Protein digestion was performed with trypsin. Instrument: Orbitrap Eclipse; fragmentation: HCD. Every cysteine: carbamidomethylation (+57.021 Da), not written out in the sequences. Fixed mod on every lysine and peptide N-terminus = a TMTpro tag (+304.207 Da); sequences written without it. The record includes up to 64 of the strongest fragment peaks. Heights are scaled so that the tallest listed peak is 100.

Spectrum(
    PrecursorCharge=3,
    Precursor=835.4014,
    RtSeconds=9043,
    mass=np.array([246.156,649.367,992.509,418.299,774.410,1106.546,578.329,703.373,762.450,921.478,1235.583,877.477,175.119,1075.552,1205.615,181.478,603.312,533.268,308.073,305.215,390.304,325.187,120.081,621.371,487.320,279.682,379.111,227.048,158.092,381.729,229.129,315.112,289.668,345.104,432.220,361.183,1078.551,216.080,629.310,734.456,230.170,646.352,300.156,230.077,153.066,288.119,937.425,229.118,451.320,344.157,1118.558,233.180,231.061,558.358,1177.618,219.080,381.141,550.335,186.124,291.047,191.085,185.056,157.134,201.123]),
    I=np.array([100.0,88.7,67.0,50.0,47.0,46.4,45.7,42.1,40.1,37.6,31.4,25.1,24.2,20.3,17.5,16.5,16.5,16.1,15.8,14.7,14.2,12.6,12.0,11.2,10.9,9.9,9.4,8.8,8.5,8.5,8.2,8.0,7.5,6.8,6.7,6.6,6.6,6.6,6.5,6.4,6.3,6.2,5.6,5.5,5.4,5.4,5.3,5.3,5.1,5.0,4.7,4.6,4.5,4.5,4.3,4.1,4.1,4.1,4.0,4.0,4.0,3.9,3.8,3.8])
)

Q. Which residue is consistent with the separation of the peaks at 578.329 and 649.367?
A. A residue mass of 71.037, that of alanine (A), matches the observed gap of 71.038.

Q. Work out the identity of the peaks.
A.
175.119	y1 +R
246.156	y2 +A
361.183	y3 +D
432.220	y4 +A
533.268	y5 +T
646.352	y6 +L
703.373	y7 +G
774.410	y8 +A
921.478	y9 +F
418.299	b1 +I
578.329	b2 +C
649.367	b3 +A
762.450	b4 +L
877.477	b5 +D
992.509	b6 +D
1106.546	b7 +N
1205.615	b8 +V
158.092	y1-NH3
229.129	y2-NH3
344.157	y3-NH3
1075.552	y11-CH4SO
1235.583	y12-CH4SO
390.304	a1
550.335	a2
621.371	a3
734.456	a4
1078.551	a7
1177.618	a8
191.085	int M(ox)A-CO
201.123	int LD-CO
219.080	int M(ox)A
229.118	int LD
230.077	int DN
231.061	int DD
288.119	int TAD
300.156	int ALD
308.073	int CM(ox)
345.104	int DDN
379.111	int CM(ox)A
120.081	immonium F
305.215	intact tag

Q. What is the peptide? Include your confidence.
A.
- ICALDDNVCM(ox)AFAGLTADAR - 0.99

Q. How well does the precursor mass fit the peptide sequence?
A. Theoretical m/z 835.4016; mass error -0.3 ppm.

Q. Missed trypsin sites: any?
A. No missed sites.

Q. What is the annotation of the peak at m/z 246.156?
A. The peak at m/z 246.156 comes from y2, that is, the last 2 residues (AR), charge 1+.